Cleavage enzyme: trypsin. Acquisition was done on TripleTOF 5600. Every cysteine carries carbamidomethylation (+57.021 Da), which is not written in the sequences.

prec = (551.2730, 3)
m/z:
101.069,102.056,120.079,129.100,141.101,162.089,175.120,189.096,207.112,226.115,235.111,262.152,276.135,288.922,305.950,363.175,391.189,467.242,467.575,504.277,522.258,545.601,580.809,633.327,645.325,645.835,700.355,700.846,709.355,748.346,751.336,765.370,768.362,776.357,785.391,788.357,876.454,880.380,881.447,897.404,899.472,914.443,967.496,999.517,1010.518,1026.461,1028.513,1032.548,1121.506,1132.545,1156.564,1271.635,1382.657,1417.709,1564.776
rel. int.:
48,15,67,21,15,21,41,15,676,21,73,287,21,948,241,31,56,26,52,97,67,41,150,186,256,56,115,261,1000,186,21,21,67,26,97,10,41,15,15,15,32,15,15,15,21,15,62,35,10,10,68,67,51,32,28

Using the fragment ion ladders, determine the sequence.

For precursor m/z 551.2730 and charge 3+: neutral mass 1650.797 Da.

With water plus a proton (19.018) as the starting point, the y ladder from the C-terminus reads:
y1 175.120: +156.102 = R
y2 262.152: +87.032 = S
y3 391.189: +129.037 = E
y4 504.277: +113.088 = L/I
y5 633.327: +129.050 = E
y6 748.346: +115.019 = D
y7 876.454: +128.108 = K
y8 1032.548: +156.094 = R
y 1417.709: +385.161 = an unassigned stretch
y 1564.776: +147.067 = F
Remaining mass between the last y ion and MH+: 87.03 = S

b ions, from the N-terminus, starting at a proton (1.007):
b2 235.111: +234.104 = maybe A + Y, or F + S, or H + P; order not shown
b 776.357: +541.246 = an unassigned stretch

These steps get as far as SF<385.161>RKDELESR, leaving the gaps open. L stands for leucine or isoleucine, which have the same mass.

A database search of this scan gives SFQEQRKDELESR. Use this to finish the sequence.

Gap 385.161 -> QEQ (385.160)
Whole peptide: calculated 1650.796 Da, measured 1650.797.

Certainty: 0.99
Ions assigned: immonium E (102.056) | immonium F (120.079) | y1 (175.120) | a2 (207.112) | b2 (235.111) | y2 (262.152) | int. FQ (276.135) | y3 (391.189) | y4 (504.277) | parent-NH3^3+ (545.601) | y9^2+ (580.809) | y5 (633.327) | y10^2+ (645.325) | y11-H2O^2+ (700.355) | y11-NH3^2+ (700.846) | y11^2+ (709.355) | y6 (748.346) | b6 (776.357) | y7 (876.454) | y8 (1032.548) | y10-H2O (1271.635) | y11 (1417.709) | y12 (1564.776)